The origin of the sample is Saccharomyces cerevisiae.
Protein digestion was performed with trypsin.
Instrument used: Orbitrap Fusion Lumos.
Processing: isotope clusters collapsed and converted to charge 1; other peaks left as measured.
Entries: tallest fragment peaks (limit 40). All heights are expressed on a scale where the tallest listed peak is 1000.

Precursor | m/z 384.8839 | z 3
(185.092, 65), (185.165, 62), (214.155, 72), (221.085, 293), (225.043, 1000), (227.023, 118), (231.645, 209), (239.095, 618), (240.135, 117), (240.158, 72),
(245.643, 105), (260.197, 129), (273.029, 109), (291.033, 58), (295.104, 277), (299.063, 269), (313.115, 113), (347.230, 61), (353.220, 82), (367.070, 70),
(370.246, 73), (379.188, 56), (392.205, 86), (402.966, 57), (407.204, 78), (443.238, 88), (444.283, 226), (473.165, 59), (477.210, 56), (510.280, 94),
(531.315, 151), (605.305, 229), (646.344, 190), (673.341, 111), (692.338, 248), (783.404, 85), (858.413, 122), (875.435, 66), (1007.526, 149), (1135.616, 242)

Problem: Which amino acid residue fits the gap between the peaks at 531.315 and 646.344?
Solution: That is a gap of 115.029, so it matches aspartate (D) (residue mass 115.027).

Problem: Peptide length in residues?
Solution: 10 amino acid residues.

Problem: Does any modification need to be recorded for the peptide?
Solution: No reportable modification.

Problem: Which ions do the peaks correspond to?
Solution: 260.197 y2, 347.230 y3, 444.283 y4, 531.315 y5, 646.344 y6, 783.404 y7, 392.205 y7(2+), 370.246 b3, 1007.526 y9-17, 240.135 b2-17, 353.220 b3-17, 245.643 b4-17(2+), 605.305 b5-17, 692.338 b6-17, 875.435 b8-18

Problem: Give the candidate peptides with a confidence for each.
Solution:
#1 KQLHDSPSLK - 0.99